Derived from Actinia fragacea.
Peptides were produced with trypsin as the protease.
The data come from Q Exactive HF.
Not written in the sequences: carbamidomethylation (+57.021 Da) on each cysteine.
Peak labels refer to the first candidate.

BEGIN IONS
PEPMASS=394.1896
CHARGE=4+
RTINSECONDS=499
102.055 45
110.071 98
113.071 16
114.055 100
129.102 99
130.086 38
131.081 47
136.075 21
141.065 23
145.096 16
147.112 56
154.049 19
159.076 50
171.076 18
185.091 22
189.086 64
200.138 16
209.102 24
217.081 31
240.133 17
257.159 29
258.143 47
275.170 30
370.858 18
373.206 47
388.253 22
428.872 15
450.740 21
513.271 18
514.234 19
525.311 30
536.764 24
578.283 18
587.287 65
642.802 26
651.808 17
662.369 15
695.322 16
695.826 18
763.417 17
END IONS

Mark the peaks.
147.112 [y1 +K]; 275.170 [y2 +Q]; 388.253 [y3 +I]; 525.311 [y4 +H]; 662.369 [y5 +H]; 763.417 [y6 +T]; 450.740 [y7²⁺ +H]; 536.764 [y9²⁺ +GD]; 587.287 [y10²⁺ +T]; 651.808 [y11²⁺ +E]; 695.322 [y12²⁺ +S]; 114.055 [b1 +[+42.0106]-A]; 185.091 [b2 +A]; 129.102 [y1-H2O]; 130.086 [y1-NH3]; 257.159 [y2-H2O]; 258.143 [y2-NH3]; 373.206 [y6-H2O²⁺]; 578.283 [y10-H2O²⁺]; 642.802 [y11-H2O²⁺]; 131.081 [int. AS-CO]; 141.065 [int. AS-H2O]; 159.076 [int. AS]; 189.086 [int. SE-CO]; 217.081 [int. SE]; 102.055 [imm. E]; 110.071 [imm. H]; 695.826 [y12²⁺ M+1]

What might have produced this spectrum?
{"[+42.0106]-AASETGDHTHHIQK": "confident, 99%"}

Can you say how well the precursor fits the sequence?
By calculation the m/z is 394.1893, which means an error of +0.8 ppm.